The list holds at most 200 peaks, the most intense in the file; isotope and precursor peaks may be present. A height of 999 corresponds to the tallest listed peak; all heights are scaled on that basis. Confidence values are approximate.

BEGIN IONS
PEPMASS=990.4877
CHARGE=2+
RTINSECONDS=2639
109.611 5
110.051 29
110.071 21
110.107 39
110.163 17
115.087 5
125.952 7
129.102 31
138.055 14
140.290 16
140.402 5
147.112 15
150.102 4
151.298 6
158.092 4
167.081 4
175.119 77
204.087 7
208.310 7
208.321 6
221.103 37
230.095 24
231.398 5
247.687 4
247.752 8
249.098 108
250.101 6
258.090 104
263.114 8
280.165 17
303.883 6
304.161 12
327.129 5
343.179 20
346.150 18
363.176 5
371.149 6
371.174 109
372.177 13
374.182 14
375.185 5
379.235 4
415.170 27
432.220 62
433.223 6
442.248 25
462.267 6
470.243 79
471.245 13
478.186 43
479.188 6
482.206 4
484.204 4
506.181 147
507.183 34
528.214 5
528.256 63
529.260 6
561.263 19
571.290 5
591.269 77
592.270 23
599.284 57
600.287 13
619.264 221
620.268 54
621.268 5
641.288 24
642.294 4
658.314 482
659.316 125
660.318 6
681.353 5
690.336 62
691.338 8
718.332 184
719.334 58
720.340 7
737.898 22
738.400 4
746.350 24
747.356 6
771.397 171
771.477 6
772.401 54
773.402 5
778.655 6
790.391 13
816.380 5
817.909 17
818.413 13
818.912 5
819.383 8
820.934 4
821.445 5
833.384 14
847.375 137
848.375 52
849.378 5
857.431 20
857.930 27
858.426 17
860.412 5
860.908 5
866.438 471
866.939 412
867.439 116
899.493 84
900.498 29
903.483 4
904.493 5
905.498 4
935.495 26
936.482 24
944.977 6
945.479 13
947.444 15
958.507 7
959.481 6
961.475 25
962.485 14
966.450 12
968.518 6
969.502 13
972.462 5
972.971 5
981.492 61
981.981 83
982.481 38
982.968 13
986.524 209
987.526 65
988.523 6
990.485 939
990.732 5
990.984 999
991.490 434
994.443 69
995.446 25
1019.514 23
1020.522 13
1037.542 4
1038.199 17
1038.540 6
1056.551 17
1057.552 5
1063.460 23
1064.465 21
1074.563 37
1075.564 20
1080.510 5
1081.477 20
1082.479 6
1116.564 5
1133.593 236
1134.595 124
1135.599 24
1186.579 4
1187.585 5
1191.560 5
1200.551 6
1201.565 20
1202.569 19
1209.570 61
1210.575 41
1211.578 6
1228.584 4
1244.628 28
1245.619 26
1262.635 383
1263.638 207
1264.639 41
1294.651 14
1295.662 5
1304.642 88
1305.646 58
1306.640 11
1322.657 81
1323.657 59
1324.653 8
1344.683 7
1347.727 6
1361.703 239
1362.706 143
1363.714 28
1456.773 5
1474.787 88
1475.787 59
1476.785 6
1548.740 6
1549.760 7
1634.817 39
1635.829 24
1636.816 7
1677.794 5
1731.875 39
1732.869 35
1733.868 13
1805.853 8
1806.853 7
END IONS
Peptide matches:
  (pyro)-QHPC(cam)LVEFSKLPEQER: 0.99
PTMs: cyclisation to pyroglutamate on the N-terminus and carbamidomethylation on C4 | Molecular formula: C87H134N24O27S | Theoretical neutral mass: 1978.9571 Da | Precursor mass error: +1.9 ppm | Intensity explained: 89% | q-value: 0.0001 | Species: Homo sapiens
Explained peaks: 175.119 = y1+ +R | 304.161 = y2+ +E | 432.220 = y3+ +Q | 561.263 = y4+ +E | 658.314 = y5+ +P | 771.397 = y6+ +L | 899.493 = y7+ +K | 986.524 = y8+ +S | 1133.593 = y9+ +F | 1262.635 = y10+ +E | 1361.703 = y11+ +V | 681.353 = y11++ | 1474.787 = y12+ +L | 737.898 = y12++ | 1634.817 = y13+ +C(cam) | 817.909 = y13++ | 1731.875 = y14+ +P | 866.438 = y14++ | 249.098 = b2+ +(pyro)-QH | 346.150 = b3+ +P | 506.181 = b4+ +C(cam) | 619.264 = b5+ +L | 718.332 = b6+ +V | 847.375 = b7+ +E | 994.443 = b8+ +F | 1081.477 = b9+ +S | 1209.570 = b10+ +K | 1322.657 = b11+ +L | 1548.740 = b13+ +PE | 1805.853 = b15+ +QE | 158.092 = y1-NH3+ | 641.288 = y5-NH3+ | 968.518 = y8-H2O+ | 969.502 = y8-NH3+ | 1116.564 = y9-NH3+ | 1244.628 = y10-H2O+ | 1344.683 = y11-NH3+ | 1456.773 = y12-H2O+ | 857.431 = y14-H2O++ | 857.930 = y14-NH3++ | 1063.460 = b9-H2O+ | 1191.560 = b10-H2O+ | 1304.642 = b11-H2O+ | 221.103 = a2+ | 478.186 = a4+ | 591.269 = a5+ | 690.336 = a6+ | 819.383 = a7+ | 966.450 = a8+ | 1294.651 = a11+ | 990.485 = prec++ | 230.095 = int PC(cam)-CO | 258.090 = int PC(cam) | 371.174 = int PC(cam)L | 470.243 = int PC(cam)LV | 484.204 = int PEQE | 599.284 = int PC(cam)LVE | 746.350 = int PC(cam)LVEF | 110.071 = imm H | 250.101 = b2+ 13C | 372.177 = int PC(cam)L 13C | 433.223 = y3+ 13C | 471.245 = int PC(cam)LV 13C | 479.188 = a4+ 13C | 507.183 = b4+ 13C | 592.270 = a5+ 13C | 600.287 = int PC(cam)LVE 13C | 620.268 = b5+ 13C | 621.268 = b5+ 13C2 | 642.294 = y5-NH3+ 13C | 659.316 = y5+ 13C | 660.318 = y5+ 13C2 | 691.338 = a6+ 13C | 719.334 = b6+ 13C | 720.340 = b6+ 13C2 | 738.400 = y12++ 13C | 747.356 = int PC(cam)LVEF 13C | 772.401 = y6+ 13C | 773.402 = y6+ 13C2 | 818.413 = y13++ 13C | 818.912 = y13++ 13C2 | 848.375 = b7+ 13C | 849.378 = b7+ 13C2 | 858.426 = y14-NH3++ 13C | 866.939 = y14++ 13C | 867.439 = y14++ 13C2 | 900.498 = y7+ 13C | 987.526 = y8+ 13C | 988.523 = y8+ 13C2 | 990.984 = prec++ 13C | 991.490 = prec++ 13C2 | 995.446 = b8+ 13C | 1064.465 = b9-H2O+ 13C | 1082.479 = b9+ 13C | 1134.595 = y9+ 13C | 1135.599 = y9+ 13C2 | 1210.575 = b10+ 13C | 1211.578 = b10+ 13C2 | 1263.638 = y10+ 13C | 1264.639 = y10+ 13C2 | 1295.662 = a11+ 13C | 1305.646 = b11-H2O+ 13C | 1306.640 = b11-H2O+ 13C2 | 1323.657 = b11+ 13C | 1324.653 = b11+ 13C2 | 1362.706 = y11+ 13C | 1363.714 = y11+ 13C2 | 1475.787 = y12+ 13C | 1476.785 = y12+ 13C2 | 1635.829 = y13+ 13C | 1732.869 = y14+ 13C | 1733.868 = y14+ 13C2 | 1806.853 = b15+ 13C

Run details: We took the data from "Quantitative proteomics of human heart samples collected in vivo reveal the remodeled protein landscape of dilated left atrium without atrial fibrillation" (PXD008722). Sample source (organism): Homo sapiens. Recorded for this sample: material: right atrium biopsy; clinical group: mitral valve regurgitation; fraction: 4. Proteolysis: trypsin. Fragmentation: HCD; instrument: Q Exactive.